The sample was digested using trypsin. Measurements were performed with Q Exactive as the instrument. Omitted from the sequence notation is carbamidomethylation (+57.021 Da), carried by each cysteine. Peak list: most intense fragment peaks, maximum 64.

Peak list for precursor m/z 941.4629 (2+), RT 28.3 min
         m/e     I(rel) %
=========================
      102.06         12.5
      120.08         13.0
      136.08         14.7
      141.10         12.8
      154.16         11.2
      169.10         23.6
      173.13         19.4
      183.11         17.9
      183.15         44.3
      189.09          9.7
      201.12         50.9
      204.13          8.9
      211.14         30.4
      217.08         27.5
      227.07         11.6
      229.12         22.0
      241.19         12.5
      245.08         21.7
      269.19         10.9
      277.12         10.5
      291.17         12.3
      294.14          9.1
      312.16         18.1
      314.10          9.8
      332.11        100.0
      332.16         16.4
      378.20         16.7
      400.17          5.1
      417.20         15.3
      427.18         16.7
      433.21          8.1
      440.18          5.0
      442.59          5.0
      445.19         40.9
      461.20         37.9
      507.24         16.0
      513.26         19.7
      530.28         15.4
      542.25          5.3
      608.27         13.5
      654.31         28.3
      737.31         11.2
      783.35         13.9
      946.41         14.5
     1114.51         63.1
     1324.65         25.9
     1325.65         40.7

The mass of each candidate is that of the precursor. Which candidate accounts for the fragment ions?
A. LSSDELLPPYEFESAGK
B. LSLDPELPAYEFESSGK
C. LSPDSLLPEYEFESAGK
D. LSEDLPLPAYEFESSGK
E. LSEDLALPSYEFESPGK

The answer is D. For the b and y ions, the match counts are 2 for A, 9 for B, 2 for C, 11 for D and 4 for E.

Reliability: 99%
Matched peaks: {"y2": 204.13, "y3": 291.17, "y4": 378.20, "y5": 507.24, "y6": 654.31, "y7": 783.35, "y8": 946.41, "y10": 1114.51, "y12": 1324.65, "b2": 201.12, "b4": 445.19, "b2-H2O": 183.11, "b3-H2O": 312.16, "b4-H2O": 427.18, "a2": 173.13, "a4": 417.20, "int(PA-CO)": 141.10, "int(PA)": 169.10, "int(LP-CO)": 183.15, "int(SE-CO)": 189.09, "int(LP)": 211.14, "int(SE)": 217.08, "int(ED-H2O)": 227.07, "int(DL)": 229.12, "int(ED)": 245.08, "int(EF)": 277.12, "int(SED-H2O)": 314.10, "int(SED)": 332.11, "int(PAY)": 332.16, "int(YEF)": 440.18, "int(PAYE)": 461.20, "int(PAYEF)": 608.27, "int(PAYEFE)": 737.31, "imm(E)": 102.06, "imm(F)": 120.08, "imm(Y)": 136.08, "y12 iso1": 1325.65}